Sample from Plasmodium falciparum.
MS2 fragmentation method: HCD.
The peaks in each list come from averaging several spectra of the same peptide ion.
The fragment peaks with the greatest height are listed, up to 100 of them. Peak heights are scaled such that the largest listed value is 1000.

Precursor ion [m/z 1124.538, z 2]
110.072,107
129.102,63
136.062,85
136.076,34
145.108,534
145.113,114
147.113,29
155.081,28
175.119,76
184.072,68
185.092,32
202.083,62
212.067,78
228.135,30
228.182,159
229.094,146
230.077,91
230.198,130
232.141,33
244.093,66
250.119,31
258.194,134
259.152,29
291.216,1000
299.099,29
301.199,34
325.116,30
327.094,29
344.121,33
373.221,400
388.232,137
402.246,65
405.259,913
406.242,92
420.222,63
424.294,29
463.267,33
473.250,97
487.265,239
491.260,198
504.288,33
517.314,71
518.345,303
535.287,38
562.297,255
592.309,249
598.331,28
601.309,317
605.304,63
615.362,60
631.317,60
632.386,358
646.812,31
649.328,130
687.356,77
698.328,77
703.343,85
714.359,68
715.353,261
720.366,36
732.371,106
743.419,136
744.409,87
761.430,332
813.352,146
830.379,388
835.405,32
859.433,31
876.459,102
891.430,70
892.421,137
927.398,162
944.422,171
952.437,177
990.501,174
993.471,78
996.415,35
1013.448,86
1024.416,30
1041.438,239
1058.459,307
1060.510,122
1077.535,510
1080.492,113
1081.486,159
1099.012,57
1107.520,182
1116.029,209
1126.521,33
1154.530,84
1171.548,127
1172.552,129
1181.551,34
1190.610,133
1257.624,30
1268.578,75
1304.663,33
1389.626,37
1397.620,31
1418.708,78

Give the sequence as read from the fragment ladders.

The neutral mass of the precursor (m/z 1124.538, 2+) is 2247.061 Da.

y ions, from the C-terminus, starting at water plus a proton (19.018):
y1 291.216: +272.198 = K(+144.10)
y2 405.259: +114.043 = N
y3 518.345: +113.086 = L/I
y4 632.386: +114.041 = N
y5 761.430: +129.044 = E
y6 876.459: +115.029 = D
y7 990.501: +114.042 = N
y8 1077.535: +87.034 = S
y9 1190.610: +113.075 = L/I
y10 1304.663: +114.053 = N
y11 1418.708: +114.045 = N
Delta (MH+ - last y): 829.36 = a gap of unknown composition

b series, read from the N-terminus, starting from a proton (1.007):
b1 258.194: +257.187 = L/I with the terminal +144.10
b2 373.221: +115.027 = D
b3 487.265: +114.044 = N
b4 601.309: +114.044 = N
b5 715.353: +114.044 = N
b6 830.379: +115.026 = D
b7 944.422: +114.043 = N
b8 1058.459: +114.037 = N
b9 1171.548: +113.089 = L/I

matched_peptide = (+144.10)-IDNNNDNNISNDENINK(+144.10); calculated_mass = 2247.061 Da. The ladders do not distinguish L from I.

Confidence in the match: 0.99
Assignments:
mz,ion
291.216,y1
405.259,y2
145.108,intact tag
1077.535,y8
373.221,b2
830.379,b6
632.386,y4
761.430,y5
601.309,b4
1058.459,b8
518.345,y3
715.353,b5
1041.438,b8-NH3
487.265,b3
1116.029,prec-NH3^2+
990.501,y7
944.422,b7
927.398,b7-NH3
229.094,internal NN
813.352,b6-NH3
388.232,y2-NH3
743.419,y5-H2O
258.194,b1
1190.610,y9
230.198,a1
1172.552,b9 isotope
1171.548,b9
1060.510,y8-NH3
876.459,y6
230.077,internal DN
744.409,y5-NH3
1154.530,b9-NH3
1418.708,y11
687.356,a5
698.328,b5-NH3
184.072,internal SN-H2O
244.093,internal EN
202.083,internal SN
615.362,y4-NH3
1304.663,y10
344.121,internal DNN
859.433,y6-NH3
228.135,internal NI